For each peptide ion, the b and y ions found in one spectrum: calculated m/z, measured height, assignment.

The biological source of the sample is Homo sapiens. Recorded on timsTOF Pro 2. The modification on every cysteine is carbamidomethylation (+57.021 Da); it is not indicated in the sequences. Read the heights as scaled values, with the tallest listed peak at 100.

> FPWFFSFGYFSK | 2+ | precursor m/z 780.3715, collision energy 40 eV
BEGIN PEAKS
381.21:64 "y3"
431.21:100 "b3"
544.28:31 "y4"
578.28:45 "b4"
601.30:21 "y5"
725.34:19 "b5"
748.37:58 "y6"
835.40:59 "y7"
959.45:61 "b7"
982.47:35 "y8"
1016.47:41 "b8"
1129.54:29 "y9"
1179.53:42 "b9"
1315.61:36 "y10"
1326.60:12 "b10"
END PEAKS

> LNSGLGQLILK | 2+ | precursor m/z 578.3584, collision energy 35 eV
BEGIN PEAKS
228.13:88 "b2"
373.28:53 "y3"
486.36:91 "y4"
614.42:94 "y5"
670.35:61 "b7"
671.45:100 "y6"
784.53:76 "y7"
841.55:81 "y8"
928.58:71 "y9"
1042.63:60 "y10"
END PEAKS

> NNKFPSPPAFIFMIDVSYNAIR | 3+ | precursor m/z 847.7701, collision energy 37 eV
BEGIN PEAKS
359.24:77 "y3"
504.26:32 "b4"
607.32:71 "b11^2+"
636.35:33 "y5"
680.86:94 "b12^2+"
688.34:100 "b6"
723.38:33 "y6"
746.38:50 "b13^2+"
822.45:29 "y7"
860.43:43 "b15^2+"
937.47:17 "y8"
953.48:46 "b9"
1019.53:48 "y18^2+"
1050.56:24 "y9"
1100.55:5 "b10"
1181.60:27 "y10"
1328.67:11 "y11"
1360.70:36 "b12"
END PEAKS

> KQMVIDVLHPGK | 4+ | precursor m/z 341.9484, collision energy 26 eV
BEGIN PEAKS
257.16:32 "b2"
301.19:100 "y3"
388.20:35 "b3"
438.25:41 "y4"
487.27:31 "b4"
551.33:48 "y5"
650.40:34 "y6"
765.43:60 "y7"
1108.62:5 "y10"
END PEAKS

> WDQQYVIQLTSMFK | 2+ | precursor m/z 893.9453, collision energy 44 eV
BEGIN PEAKS
294.18:70 "y2"
302.11:62 "b2"
425.22:33 "y3"
430.17:34 "b3"
512.25:61 "y4"
558.23:29 "b4"
613.30:97 "y5"
721.29:60 "b5"
726.39:88 "y6"
820.36:57 "b6"
854.44:72 "y7"
933.45:100 "b7"
967.53:74 "y8"
1061.51:37 "b8"
1066.60:53 "y9"
1174.59:34 "b9"
1229.66:40 "y10"
1275.64:53 "b10"
1357.72:6 "y11"
1600.80:34 "y13"
END PEAKS

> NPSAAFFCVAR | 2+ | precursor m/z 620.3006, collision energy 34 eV
BEGIN PEAKS
212.10:13 "b2"
345.22:34 "y3"
370.17:30 "b4"
441.21:18 "b5"
505.26:52 "y4"
588.28:33 "b6"
652.32:100 "y5"
735.35:9 "b7"
799.39:49 "y6"
870.43:68 "y7"
895.38:14 "b8"
941.47:74 "y8"
1028.50:41 "y9"
1065.48:25 "b10"
1125.55:21 "y10"
END PEAKS

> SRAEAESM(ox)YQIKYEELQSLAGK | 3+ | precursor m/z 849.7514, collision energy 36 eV
BEGIN PEAKS
275.17:70 "y3"
388.26:59 "y4"
444.22:93 "b4"
475.29:100 "y5"
641.79:89 "b11^2+"
644.30:36 "b6"
835.44:84 "y14^2+"
845.47:43 "y8"
851.89:44 "b14^2+"
878.37:61 "b8"
916.41:74 "b15^2+"
952.48:97 "y16^2+"
974.52:53 "y9"
1036.98:61 "b17^2+"
1041.43:75 "b9"
1137.58:61 "y10"
1152.56:54 "y20^2+"
1169.49:88 "b10"
1172.56:28 "b20^2+"
1265.67:45 "y11"
1282.57:37 "b11"
END PEAKS

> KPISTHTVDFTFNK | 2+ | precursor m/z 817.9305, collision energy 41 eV
BEGIN PEAKS
509.27:100 "y4"
527.32:82 "b5"
765.43:60 "b7"
870.44:9 "y7"
1506.76:28 "y13"
END PEAKS